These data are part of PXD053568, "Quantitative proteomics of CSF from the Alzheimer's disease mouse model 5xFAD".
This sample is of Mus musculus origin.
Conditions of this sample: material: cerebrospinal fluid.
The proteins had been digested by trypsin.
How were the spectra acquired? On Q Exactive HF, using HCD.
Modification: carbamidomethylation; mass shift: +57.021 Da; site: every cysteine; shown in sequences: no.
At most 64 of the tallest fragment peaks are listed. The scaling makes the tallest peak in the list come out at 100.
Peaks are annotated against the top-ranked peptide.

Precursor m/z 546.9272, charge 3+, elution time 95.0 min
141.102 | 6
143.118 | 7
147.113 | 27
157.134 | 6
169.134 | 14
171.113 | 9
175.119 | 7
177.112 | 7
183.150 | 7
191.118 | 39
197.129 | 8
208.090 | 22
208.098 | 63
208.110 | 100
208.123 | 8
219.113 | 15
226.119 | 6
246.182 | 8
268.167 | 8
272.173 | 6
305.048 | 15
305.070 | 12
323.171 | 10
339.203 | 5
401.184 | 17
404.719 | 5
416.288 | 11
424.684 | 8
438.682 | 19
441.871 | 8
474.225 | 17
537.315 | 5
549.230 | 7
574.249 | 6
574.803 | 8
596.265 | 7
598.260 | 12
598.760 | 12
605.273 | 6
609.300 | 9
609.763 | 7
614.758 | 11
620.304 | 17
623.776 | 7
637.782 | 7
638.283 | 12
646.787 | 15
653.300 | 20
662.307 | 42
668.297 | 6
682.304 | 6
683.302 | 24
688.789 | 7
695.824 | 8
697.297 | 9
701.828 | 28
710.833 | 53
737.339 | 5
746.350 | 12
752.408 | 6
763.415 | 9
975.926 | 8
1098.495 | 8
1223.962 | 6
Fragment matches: y12(2+) at 710.833, y11(2+) at 662.307, a2 at 191.118, y12-H2O(2+) at 701.828, y1 at 147.113, y11-H2O(2+) at 653.300, y12(3+) at 474.225, b2 at 219.113, y13(2+) at 746.350, internal PPQ at 323.171, y6 at 763.415, y2 at 246.182, y3(2+) at 197.129, y11(3+) at 441.871, y9 at 1098.495, y10-NH3(2+) at 605.273
Candidates:
1. FAPPQPAEPWSFVK, carrying a calcium ion in place of two protons (+37.947 Da) at an undetermined site | 90%
Measured neutral mass: 1637.760 Da